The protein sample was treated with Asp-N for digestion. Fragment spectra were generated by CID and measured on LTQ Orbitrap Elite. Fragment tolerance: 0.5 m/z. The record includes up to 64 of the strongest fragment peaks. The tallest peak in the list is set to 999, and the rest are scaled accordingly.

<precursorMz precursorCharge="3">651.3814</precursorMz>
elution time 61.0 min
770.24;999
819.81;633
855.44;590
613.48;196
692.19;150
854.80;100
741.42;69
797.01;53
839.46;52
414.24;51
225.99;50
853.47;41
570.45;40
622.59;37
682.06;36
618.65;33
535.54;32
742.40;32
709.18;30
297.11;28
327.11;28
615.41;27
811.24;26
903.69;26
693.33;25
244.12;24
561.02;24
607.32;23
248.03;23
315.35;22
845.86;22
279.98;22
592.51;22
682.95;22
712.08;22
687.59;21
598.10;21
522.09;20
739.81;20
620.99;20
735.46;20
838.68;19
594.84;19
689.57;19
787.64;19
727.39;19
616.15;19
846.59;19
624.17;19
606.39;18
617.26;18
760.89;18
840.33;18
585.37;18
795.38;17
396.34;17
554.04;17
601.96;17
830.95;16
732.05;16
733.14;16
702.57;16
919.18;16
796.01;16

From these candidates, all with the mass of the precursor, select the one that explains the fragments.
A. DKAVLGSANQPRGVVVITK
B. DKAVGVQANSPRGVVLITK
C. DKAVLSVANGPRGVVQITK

Chosen: B (DKAVGVQANSPRGVVLITK). Tally of matched b and y ions: 13 for A, 17 for B and 14 for C.

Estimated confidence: confident, 99%
Marked peaks: 244.12 [b2], 248.03 [y2], 297.11 [b3-H2O], 315.35 [b3], 414.24 [b4], 535.54 [y10^2], 592.51 [y11^2], 613.48 [y18^3], 692.19 [y13^2], 770.24 [y15^2], 819.81 [y16^2], 855.44 [y17^2], 903.69 [b18^2]